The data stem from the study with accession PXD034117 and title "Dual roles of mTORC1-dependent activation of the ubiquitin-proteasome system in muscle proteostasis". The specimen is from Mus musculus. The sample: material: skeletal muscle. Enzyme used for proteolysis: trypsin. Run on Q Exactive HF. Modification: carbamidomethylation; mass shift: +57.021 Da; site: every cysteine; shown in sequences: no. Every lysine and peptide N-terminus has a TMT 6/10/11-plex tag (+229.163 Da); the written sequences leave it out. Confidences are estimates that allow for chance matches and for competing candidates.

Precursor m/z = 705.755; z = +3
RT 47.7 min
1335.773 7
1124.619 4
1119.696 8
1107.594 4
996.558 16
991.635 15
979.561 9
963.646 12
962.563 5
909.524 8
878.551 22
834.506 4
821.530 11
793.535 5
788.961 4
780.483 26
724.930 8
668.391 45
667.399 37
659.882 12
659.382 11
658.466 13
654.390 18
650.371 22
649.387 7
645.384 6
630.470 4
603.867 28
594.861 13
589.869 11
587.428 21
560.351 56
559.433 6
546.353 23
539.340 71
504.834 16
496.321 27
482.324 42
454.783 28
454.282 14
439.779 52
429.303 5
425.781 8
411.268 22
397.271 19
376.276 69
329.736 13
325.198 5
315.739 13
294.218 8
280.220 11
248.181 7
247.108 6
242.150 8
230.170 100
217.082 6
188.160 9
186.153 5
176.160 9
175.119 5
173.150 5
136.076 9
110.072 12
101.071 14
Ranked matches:
#1 KAYGLQSELQYK: 0.99
PTMs: only the fixed ones | Monoisotopic mass: 2114.2344 Da | Share of listed intensity explained: 74% | Stretches of unproven order: none
Fragment matches:
- 376.276: y(1)
- 539.340: y(2)
- 667.399: y(3)
- 780.483: y(4)
- 909.524: y(5)
- 996.558: y(6)
- 1124.619: y(7)
- 587.428: b(1)
- 294.218: b(1)^2+
- 658.466: b(2)
- 329.736: b(2)^2+
- 821.530: b(3)
- 411.268: b(3)^2+
- 878.551: b(4)
- 439.779: b(4)^2+
- 991.635: b(5)
- 496.321: b(5)^2+
- 1119.696: b(6)
- 560.351: b(6)^2+
- 603.867: b(7)^2+
- 1335.773: b(8)
- 668.391: b(8)^2+
- 724.930: b(9)^2+
- 788.961: b(10)^2+
- 649.387: y(3)-H2O
- 650.371: y(3)-NH3
- 1107.594: y(7)-NH3
- 594.861: b(7)-H2O^2+
- 659.382: b(8)-H2O^2+
- 559.433: a(1)
- 630.470: a(2)
- 793.535: a(3)
- 963.646: a(5)
- 217.082: internal-SE
- 242.150: internal-LQ
- 101.071: imm Q
- 136.076: imm Y
- 230.170: whole tag
- 659.882: b(8)-H2O^2+ M+1